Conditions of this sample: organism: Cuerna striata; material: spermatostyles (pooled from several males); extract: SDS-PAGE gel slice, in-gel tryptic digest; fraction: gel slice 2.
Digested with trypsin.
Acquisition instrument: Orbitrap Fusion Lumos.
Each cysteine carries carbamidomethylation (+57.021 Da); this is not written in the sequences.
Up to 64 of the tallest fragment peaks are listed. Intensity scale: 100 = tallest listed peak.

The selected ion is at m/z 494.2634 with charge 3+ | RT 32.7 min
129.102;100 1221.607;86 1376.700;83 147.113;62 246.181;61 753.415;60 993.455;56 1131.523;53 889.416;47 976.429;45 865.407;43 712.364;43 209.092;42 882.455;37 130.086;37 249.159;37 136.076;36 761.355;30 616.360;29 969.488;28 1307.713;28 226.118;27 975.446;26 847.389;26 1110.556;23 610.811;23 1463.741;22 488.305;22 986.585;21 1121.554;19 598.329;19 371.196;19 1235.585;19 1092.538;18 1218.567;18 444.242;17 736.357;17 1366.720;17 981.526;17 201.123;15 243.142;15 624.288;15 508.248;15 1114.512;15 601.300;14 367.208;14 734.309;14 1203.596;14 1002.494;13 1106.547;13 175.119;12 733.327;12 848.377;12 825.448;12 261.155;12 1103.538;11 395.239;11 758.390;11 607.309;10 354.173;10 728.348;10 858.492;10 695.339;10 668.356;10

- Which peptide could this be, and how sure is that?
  {"NKQEVEHQLEVK": "secure, 99%"}

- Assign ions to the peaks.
  y1-H2O (129.10), y10-NH3 (1221.61), y1 (147.11), y2 (246.18), y6 (753.42), b8 (993.46), b8-NH3 (976.43), b7 (865.41), y7 (882.46), y1-NH3 (130.09), y5 (616.36), b2-NH3 (226.12), b8-H2O (975.45), b7-H2O (847.39), y9 (1110.56), y10-H2O++ (610.81), y4 (488.31), b3 (371.20), b10 (1235.59), b10-NH3 (1218.57), y11 (1366.72), y8 (981.53), b2 (243.14), internal EHQL (508.25), b9 (1106.55), b7-NH3 (848.38), b3-NH3 (354.17), b6 (728.35)

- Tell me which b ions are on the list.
  b2, b3, b6, b7, b8, b9 and b10.